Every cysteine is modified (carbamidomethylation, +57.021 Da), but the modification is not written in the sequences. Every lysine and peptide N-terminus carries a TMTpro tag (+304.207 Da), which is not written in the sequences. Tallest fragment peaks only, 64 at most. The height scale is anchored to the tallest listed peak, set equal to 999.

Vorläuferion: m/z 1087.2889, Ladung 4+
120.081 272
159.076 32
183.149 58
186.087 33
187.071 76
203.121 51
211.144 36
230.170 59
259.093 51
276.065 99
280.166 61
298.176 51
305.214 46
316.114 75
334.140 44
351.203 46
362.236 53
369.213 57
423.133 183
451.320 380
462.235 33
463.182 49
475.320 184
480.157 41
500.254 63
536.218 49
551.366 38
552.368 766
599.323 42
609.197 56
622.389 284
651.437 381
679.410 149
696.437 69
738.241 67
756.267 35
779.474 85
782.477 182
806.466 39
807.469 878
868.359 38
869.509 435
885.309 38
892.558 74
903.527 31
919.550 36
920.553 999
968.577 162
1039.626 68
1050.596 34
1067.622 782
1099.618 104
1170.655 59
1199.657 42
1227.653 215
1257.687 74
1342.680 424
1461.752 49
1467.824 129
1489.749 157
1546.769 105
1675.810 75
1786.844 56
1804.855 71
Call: GLFGQLFCDFGEEMVLTDSNGEQPLSAMVSMVTK, confident
Modifications: only the fixed ones
Molecular formula: C178[13C]14H303N41[15N]4O60S4
Calculated mass: 4345.1276 Da
Explained intensity: 94%
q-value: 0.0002
Protein's organism: Rattus norvegicus
Order taken from the database: M14-Q23, P24-L25
Peak annotations:
120.08 → imm(F)
159.08 → internal-SA
183.15 → internal-PL-CO
186.09 → internal-GQ
187.07 → internal-GE
211.14 → internal-PL
259.09 → internal-EE
276.07 → internal-CD
280.17 → internal-PLS-H2O
298.18 → internal-PLS
305.21 → whole tag
316.11 → internal-GEE
334.14 → internal-FGE
362.24 → b1
369.21 → internal-PLSA
423.13 → internal-FCD
451.32 → y1
463.18 → internal-FGEE
475.32 → b2
480.16 → internal-CDFG
500.25 → internal-PLSAM
536.22 → internal-LFCD
552.37 → y2
599.32 → internal-PLSAMV
622.39 → b3
651.44 → y3
679.41 → b4
779.47 → a5
782.48 → y4
807.47 → b5
869.51 → y5
892.56 → a6
903.53 → b6-NH3
920.55 → b6
968.58 → y6
1039.63 → a7
1050.60 → b7-NH3
1067.62 → b7
1099.62 → y7
1170.66 → y8
1199.66 → a8
1227.65 → b8
1257.69 → y9
1342.68 → b9
1461.75 → a10
1467.82 → y11
1489.75 → b10
1546.77 → b11
1675.81 → b12
1786.84 → b13-H2O
1804.86 → b13

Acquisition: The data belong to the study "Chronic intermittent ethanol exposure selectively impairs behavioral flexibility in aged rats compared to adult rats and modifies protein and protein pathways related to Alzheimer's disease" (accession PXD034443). The sample was sourced from Rattus norvegicus. The sample: material: hippocampus; time: young adult (8 weeks old at start); tmt mix: ethanol gavage and water gavage rats; fraction: 11. Enzymatic digestion was performed using trypsin. Instrument used: Q Exactive HF.